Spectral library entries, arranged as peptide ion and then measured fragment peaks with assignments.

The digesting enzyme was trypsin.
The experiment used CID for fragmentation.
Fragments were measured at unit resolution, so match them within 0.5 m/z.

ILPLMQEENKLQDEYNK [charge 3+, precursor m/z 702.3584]
	(940.02,100) y15^2
	(627.00,86) y15^3
	(693.21,8)
	(719.48,6) b12^2
	(796.31,6) y6
	(537.34,6)
	(980.22,6)
	(696.45,6)
	(684.39,5)
	(668.18,5) y5
	(655.26,4) b11^2
	(841.56,4) b14^2
	(690.69,4)
	(893.84,4)
	(536.61,3)
	(227.08,3) b2
	(663.96,3)
	(466.28,3)
	(691.49,3)
	(891.59,3) y14^2
	(685.31,2)
	(657.10,2)
	(923.06,2) b15^2
	(1309.54,2) b11
	(398.68,2) y6^2
	(931.12,2)
	(591.72,2)
	(860.99,2)
	(694.20,2)
	(666.28,2)
	(1157.24,2)
	(785.86,2)
	(632.09,2)
	(873.21,2)
	(670.30,2)
	(553.14,2)
	(424.40,2)
	(692.26,2)
	(598.83,2)
	(641.31,2)
	(777.25,2)
	(979.35,1)
	(966.08,1)
	(779.22,1)
	(510.19,1)
	(576.35,1)
	(908.83,1)
	(683.70,1)
	(652.25,1)
	(628.08,1)
	(937.78,1)
	(686.45,1)
	(715.35,1)
	(449.46,1)
	(797.21,1) y6 isotope
	(981.11,1)
	(920.89,1)
	(923.80,1)
	(535.11,1)
	(769.33,1)
	(952.45,1)
	(630.82,1)
	(697.40,1)
	(817.64,1)
Est. probability: 0.99

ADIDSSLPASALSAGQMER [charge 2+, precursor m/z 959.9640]
	(1217.63,100) y12
	(1218.62,56) y12 isotope
	(1219.60,19)
	(684.35,18) b7-18
	(778.40,18) y7
	(702.34,18) b7
	(942.57,14)
	(941.78,13)
	(620.35,11) y5
	(683.39,10)
	(891.45,10) y8
	(1160.58,8)
	(1362.75,8)
	(1049.60,7) y10
	(691.40,7) y6
	(1141.72,7) b12
	(666.42,6)
	(1514.73,6)
	(779.34,6) y7 isotope
	(1330.60,5)
	(685.37,5)
	(924.52,5) y18^2
	(703.36,4) b7 isotope
	(892.57,4) y8 isotope
	(1613.69,4)
	(1161.64,4)
	(1331.79,4)
	(682.41,4)
	(1159.66,4)
	(621.30,4) y5 isotope
	(571.30,3) b6-18
	(692.29,3) y6 isotope
	(1142.65,3) b12 isotope
	(1417.85,3) y14
	(932.68,3)
	(1050.53,3) y10 isotope
	(1123.73,3) b12-18
	(845.31,3)
	(1363.76,3)
	(1262.72,3)
	(745.45,3)
	(870.52,3) b9
	(867.15,3) y17^2
	(482.28,3)
	(1010.61,3) b11-18
	(1028.50,3) b11
	(1261.74,3)
	(858.55,3)
	(902.88,3)
	(930.93,3)
	(950.53,3)
	(589.23,3) b6
	(1199.76,3)
	(597.33,3)
	(553.33,3)
	(1281.64,3) b14-18
	(435.27,3) y3
	(943.64,3)
	(893.62,2)
	(674.40,2)
	(617.33,2)
	(404.17,2)
	(1200.63,2)
	(1299.65,2) b14
Est. probability: 0.99

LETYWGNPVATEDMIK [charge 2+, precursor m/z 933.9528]
	(924.89,100) prec-18^2
	(1003.40,78) y9
	(1174.43,67) y11
	(813.01,43) y14^2
	(807.27,36) y7
	(847.27,35) b7-17
	(1360.46,35) y12
	(736.38,31) y6
	(864.31,24) b7
	(925.59,22)
	(1720.48,22) b15
	(1131.39,22) b10
	(916.15,21)
	(1117.51,17) y10
	(635.37,16) y5
	(1004.30,15) y9 isotope
	(693.29,15) b5
	(1175.32,14) y11 isotope
	(675.15,13) b5-18
	(1361.45,13)
	(846.28,13) b7-18
	(1476.57,12) b13
	(750.22,12) b6
	(1523.34,11) y13
	(1060.42,10) b9
	(762.35,10) y13^2
	(906.44,9) y8
	(1702.33,9)
	(489.12,9) b4-18 or y4-17
	(1043.35,8) b9-17
	(1042.44,8) b9-18
	(732.26,8) b6-18
	(1721.52,8) b15 isotope
	(1703.28,8)
	(915.41,7)
	(803.89,7) y14-18^2
	(829.21,6)
	(1232.48,6) b11
	(1607.41,6)
	(1113.56,6) b10-18
	(506.27,6) y4
	(1114.43,6)
	(819.13,5)
	(680.95,5) y12^2
	(507.35,5)
	(1214.43,5) b11-18
	(1132.35,5) b10 isotope
	(1624.68,5) y14
	(1061.45,4) b9 isotope
	(913.76,4)
	(1327.75,4)
	(787.55,4)
	(922.84,4)
	(928.81,4)
	(893.48,4)
	(858.37,4)
	(851.76,3)
	(463.32,3)
	(741.21,3)
	(917.26,3)
	(767.52,3)
	(1215.47,3)
	(1089.51,3)
	(461.28,3)
Est. probability: 0.99

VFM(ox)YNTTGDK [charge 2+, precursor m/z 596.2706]
	(945.42,100) y8
	(798.35,71) y7
	(546.85,65) y9^2
	(473.24,32) y8^2
	(564.39,29)
	(946.41,27) y8 isotope
	(587.48,26) prec-18^2
	(635.29,25) y6
	(578.40,18)
	(586.59,17)
	(799.39,16) y7 isotope
	(219.03,15) a2
	(577.44,14)
	(247.09,13) b2
	(394.16,11) b3
	(563.43,10)
	(521.25,9) y5
	(781.43,7)
	(420.21,7) y4
	(480.27,7)
	(881.43,6)
	(671.23,6) b5
	(319.13,6) y3
	(464.52,5)
	(441.29,5)
	(555.57,5)
	(567.55,5)
	(514.46,5)
	(557.26,5) b4
	(928.37,4) y8-17
	(1092.49,4) y9
	(1045.48,4) b9
	(529.37,4) a4
	(772.37,4) b6
	(569.44,3)
	(568.57,3)
	(636.35,3) y6 isotope
	(538.40,3)
	(583.58,3)
	(855.45,3) b7-18
	(856.47,3)
	(780.35,3) y7-18
	(579.27,3)
	(556.41,2)
	(927.42,2) y8-18
	(573.55,2)
	(481.31,2)
	(755.29,2) b6-17
	(574.56,2)
	(857.50,2)
	(496.41,2)
	(551.59,2)
	(522.36,2) y5 isotope
	(552.31,2)
	(873.30,2) b7
	(1046.42,2) b9 isotope
	(395.10,2) b3 isotope
	(513.32,2)
	(539.54,2)
	(565.67,2)
	(545.79,2)
	(754.44,2)
	(837.66,2)
	(986.53,2)
Est. probability: 0.99

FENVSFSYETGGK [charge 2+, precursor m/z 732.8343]
	(975.47,100) y9
	(715.24,38)
	(888.47,35) y8
	(714.26,32)
	(976.48,32) y9 isotope
	(1188.59,29) y11
	(723.13,24)
	(724.05,18)
	(462.24,18) a4
	(692.37,18)
	(710.56,17)
	(490.27,17) b4
	(741.39,15) y7
	(391.18,15) b3
	(706.48,15)
	(691.37,13)
	(889.57,13) y8 isotope
	(277.08,13) b2
	(718.43,12)
	(711.70,12)
	(716.19,12)
	(654.44,12) y6
	(688.57,11)
	(1021.55,11)
	(491.31,10) y5
	(1189.63,10) y11 isotope
	(720.35,10)
	(1074.60,10) y10
	(674.60,10)
	(898.36,9)
	(773.52,8)
	(717.22,8)
	(701.59,8)
	(719.34,8)
	(863.41,8)
	(791.44,7)
	(689.39,7)
	(705.53,7)
	(577.29,7) b5
	(857.13,6)
	(618.49,6)
	(864.19,6)
	(559.37,6) b5-18
	(904.22,6)
	(774.44,6)
	(707.42,6)
	(594.68,6)
	(862.47,6)
	(851.60,6)
	(849.91,6)
	(611.50,6)
	(586.39,6)
	(473.22,6) b4-17
	(1187.61,6) b10-17
	(693.33,6)
	(585.51,5)
	(1025.62,5)
	(249.09,5) a2
	(659.49,5) y12^2
	(892.92,5)
	(700.68,5)
	(472.28,5) b4-18
	(905.30,5)
	(957.51,5)
Est. probability: 0.99